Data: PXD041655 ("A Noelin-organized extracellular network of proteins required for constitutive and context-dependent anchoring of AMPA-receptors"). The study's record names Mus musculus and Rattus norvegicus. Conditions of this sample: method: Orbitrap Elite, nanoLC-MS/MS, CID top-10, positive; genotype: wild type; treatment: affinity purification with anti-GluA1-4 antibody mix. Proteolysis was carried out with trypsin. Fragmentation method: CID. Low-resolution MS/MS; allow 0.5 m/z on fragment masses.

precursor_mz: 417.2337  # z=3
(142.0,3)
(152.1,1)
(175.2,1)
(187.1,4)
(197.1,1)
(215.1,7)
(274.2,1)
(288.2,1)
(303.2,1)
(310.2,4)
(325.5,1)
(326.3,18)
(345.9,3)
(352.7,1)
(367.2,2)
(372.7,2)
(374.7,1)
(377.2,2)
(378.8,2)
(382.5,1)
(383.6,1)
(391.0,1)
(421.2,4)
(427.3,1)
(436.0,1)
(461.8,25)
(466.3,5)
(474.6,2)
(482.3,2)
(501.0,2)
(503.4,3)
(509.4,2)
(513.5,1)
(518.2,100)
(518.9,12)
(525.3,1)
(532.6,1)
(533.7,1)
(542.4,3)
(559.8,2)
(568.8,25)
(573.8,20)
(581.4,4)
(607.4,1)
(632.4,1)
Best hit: LTIVGDGKYGAR
Estimated confidence: near certain, 99%
Other possibilities: none close
Molecular formula: C55H92N16O17 | Theoretical neutral mass: 1248.6826 Da | Precursor error: -2.7 ppm | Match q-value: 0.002 | Residues whose order the peaks leave open: V4-D6, G7-R12
Fragment matches:
a2+: 187.1
b2+: 215.1
b3-H2O+: 310.2
y6++: 326.3
y10+++: 345.9
y9++: 461.8
y10++: 518.2
y11-H2O++: 559.8
y11++: 568.8